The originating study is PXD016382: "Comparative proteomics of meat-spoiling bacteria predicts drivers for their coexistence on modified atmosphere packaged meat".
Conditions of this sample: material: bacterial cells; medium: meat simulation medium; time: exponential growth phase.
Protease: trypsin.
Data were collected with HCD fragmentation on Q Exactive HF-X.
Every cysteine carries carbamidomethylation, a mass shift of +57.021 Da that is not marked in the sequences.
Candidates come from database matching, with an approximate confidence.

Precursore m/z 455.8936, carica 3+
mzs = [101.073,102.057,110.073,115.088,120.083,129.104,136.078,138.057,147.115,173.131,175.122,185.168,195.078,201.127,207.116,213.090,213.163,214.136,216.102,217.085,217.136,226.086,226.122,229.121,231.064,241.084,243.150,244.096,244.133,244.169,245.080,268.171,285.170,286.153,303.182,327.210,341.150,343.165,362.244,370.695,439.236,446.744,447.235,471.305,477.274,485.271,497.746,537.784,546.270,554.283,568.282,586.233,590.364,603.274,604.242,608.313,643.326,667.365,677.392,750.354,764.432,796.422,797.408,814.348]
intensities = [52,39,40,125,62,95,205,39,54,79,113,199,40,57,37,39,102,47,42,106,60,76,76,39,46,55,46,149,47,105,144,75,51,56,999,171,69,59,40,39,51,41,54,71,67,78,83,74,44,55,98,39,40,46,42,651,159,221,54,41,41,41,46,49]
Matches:
- EEIDDSSIDSKK [90%]
PTMs: none | Molecular formula: C55H92N14O26 | Calculated mass: 1364.6307 Da | Share of listed intensity explained: 10% | Cleavages seen: 8 of 11 | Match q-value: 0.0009 | Source protein: DUF2197 domain-containing protein (CNY62_02300, A0A291KDZ4) | Position in protein: 18-29 | Neutral mass: 1364.659 Da | Residues whose order the peaks leave open: S10-K11
Identified fragments:
  102.057 a1
  129.104 y1-H2O
  147.115 y1
  241.084 b2-H2O
  362.244 y3
  477.274 y4
  497.746 y9^2+
  554.283 y10^2+
  590.364 y5
  677.392 y6
  764.432 y7